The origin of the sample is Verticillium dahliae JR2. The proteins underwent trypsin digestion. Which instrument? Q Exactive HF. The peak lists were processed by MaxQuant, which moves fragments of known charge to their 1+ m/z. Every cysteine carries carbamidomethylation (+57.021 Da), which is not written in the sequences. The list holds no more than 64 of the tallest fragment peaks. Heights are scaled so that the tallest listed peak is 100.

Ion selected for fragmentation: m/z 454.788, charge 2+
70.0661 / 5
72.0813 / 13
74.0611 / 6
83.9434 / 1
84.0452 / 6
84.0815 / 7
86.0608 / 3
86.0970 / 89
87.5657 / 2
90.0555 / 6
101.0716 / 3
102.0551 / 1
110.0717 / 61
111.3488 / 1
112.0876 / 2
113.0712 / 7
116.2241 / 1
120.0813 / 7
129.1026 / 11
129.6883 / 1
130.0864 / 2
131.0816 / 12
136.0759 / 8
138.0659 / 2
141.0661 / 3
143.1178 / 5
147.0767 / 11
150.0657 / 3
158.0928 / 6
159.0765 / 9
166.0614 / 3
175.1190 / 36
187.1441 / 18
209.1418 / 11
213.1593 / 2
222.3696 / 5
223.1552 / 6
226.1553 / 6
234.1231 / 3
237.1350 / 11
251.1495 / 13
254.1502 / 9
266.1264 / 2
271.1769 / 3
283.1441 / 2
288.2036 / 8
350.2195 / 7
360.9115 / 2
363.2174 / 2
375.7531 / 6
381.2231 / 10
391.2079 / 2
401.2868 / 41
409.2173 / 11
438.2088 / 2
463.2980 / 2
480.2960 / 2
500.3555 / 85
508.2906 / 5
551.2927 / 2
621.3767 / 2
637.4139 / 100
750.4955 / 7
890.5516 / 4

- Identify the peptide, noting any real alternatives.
  GTLHVLIR
Assignment confidence: 99%

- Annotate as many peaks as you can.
  175.1190 [y1], 288.2036 [y2], 401.2868 [y3], 500.3555 [y4], 637.4139 [y5], 750.4955 [y6], 375.7531 [y6++], 159.0765 [b2], 409.2173 [b4], 508.2906 [b5], 621.3767 [b6], 158.0928 [y1-NH3], 271.1769 [y2-NH3], 141.0661 [b2-H2O], 254.1502 [b3-H2O], 391.2079 [b4-H2O], 131.0816 [a2], 381.2231 [a4], 480.2960 [a5], 209.1418 [internal HV-CO], 213.1593 [internal VL], 223.1552 [internal LH-CO], 237.1350 [internal HV], 251.1495 [internal LH], 350.2195 [internal LHV], 72.0813 [imm V], 74.0611 [imm T], 86.0970 [imm L/I], 110.0717 [imm H], 112.0876 [imm R-NH3]

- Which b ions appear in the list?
  b2, b4, b5 and b6.

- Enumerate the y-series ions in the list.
  y1, y2, y3, y4, y5 and y6.